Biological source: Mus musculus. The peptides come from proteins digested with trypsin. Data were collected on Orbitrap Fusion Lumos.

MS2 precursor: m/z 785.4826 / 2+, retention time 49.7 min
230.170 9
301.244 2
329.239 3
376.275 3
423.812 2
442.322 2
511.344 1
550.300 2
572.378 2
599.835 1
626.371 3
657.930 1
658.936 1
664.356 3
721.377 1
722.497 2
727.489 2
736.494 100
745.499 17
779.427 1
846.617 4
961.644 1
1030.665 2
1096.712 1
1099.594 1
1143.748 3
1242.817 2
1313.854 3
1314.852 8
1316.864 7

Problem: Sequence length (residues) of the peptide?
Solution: The peptide is 7 residues long.

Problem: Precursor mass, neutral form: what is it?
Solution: Evaluating 2 × (m/z − 1.00728) gives 1568.951 Da.

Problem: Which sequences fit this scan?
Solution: [TMT6plex]-VLS[Phospho]DK[TMT6plex]LK[TMT6plex]
Confidence: confident
Competing matches: none

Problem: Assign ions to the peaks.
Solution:
tag ion	230.170
a1	301.244
b1	329.239
y1	376.275
b2	442.322
b3-H3PO4	511.344
y6-H3PO4++	572.378
b4-H3PO4	626.371
precursor-H3PO4++	736.494
y3	846.617
y4	961.644
y5-H3PO4	1030.665
b6-H3PO4	1096.712
y6-H3PO4	1143.748

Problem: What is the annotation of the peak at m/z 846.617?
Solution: The signal at m/z 846.617 is annotated y3: the last 3 residues (KLK), charge 1+.

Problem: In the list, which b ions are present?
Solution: b1 and b2.

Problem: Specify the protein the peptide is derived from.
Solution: Tropomyosin alpha-1 chain (Tpm1, P58771), residues 227 to 233.